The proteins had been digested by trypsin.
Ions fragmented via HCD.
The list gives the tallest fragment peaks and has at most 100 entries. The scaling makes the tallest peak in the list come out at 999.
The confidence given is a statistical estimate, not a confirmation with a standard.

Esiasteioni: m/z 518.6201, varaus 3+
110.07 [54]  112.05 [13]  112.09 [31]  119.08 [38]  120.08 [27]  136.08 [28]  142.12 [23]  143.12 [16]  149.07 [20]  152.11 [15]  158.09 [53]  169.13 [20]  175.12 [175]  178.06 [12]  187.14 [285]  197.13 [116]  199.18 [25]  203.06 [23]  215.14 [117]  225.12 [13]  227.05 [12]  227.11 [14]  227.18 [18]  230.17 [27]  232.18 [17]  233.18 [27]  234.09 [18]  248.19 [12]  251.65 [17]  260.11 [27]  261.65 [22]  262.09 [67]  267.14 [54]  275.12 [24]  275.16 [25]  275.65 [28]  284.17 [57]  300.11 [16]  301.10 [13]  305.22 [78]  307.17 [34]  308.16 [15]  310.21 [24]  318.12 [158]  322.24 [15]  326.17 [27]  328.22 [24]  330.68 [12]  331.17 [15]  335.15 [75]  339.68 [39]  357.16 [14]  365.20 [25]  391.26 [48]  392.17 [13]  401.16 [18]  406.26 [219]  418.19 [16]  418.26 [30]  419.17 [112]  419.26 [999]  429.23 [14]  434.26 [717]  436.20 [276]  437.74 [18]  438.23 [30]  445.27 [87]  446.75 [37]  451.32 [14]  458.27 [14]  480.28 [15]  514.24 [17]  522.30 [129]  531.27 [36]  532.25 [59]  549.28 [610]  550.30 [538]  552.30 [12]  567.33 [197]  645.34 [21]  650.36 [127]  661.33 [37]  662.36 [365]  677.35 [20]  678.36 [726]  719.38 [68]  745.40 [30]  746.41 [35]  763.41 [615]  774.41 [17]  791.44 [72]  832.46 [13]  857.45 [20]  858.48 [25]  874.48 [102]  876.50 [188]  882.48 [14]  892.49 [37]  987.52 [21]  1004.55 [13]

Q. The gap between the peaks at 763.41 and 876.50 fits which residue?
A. Gap: 113.09 | Match: leucine or isoleucine (L/I) | Residue mass: 113.08

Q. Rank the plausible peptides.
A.
1. [+304.2071]-NMQITILTC[+57.0215]R	secure

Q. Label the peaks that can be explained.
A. immonium R-NH3 (112.09), y1-NH3 (158.09), y1 (175.12), int(IT-CO) (187.14), int(IT-H2O) (197.13), int(IL-CO) (199.18), int(IT) (215.14), int(IL) (227.18), int(TC[+57.0215]-CO) (234.09), int(MQ) (260.11), int(TC[+57.0215]) (262.09), intact tag (305.22), int(ITI-H2O) (310.21), y2-NH3 (318.12), int(ITI) (328.22), y2 (335.15), a1 (391.26), y3-H2O (418.19), y3-NH3 (419.17), b1 (419.26), y3 (436.20), a2 (522.30), y4-H2O (531.27), y4-NH3 (532.25), y4 (549.28), b2 (550.30), y5-NH3 (645.34), a3 (650.36), b3-NH3 (661.33), y5 (662.36), b3 (678.36), y6-H2O (745.40), y6 (763.41), b4-NH3 (774.41), b4 (791.44), y7-H2O (858.48), b5-H2O (874.48), y7 (876.50), b5 (892.49), y8-NH3 (987.52), y8 (1004.55)

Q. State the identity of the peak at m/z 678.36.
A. Peak at m/z 678.36, assigned b3: the first 3 residues (NMQ), charge 1+.

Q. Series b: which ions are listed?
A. b1, b2, b3, b4 and b5.

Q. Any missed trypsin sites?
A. No, none.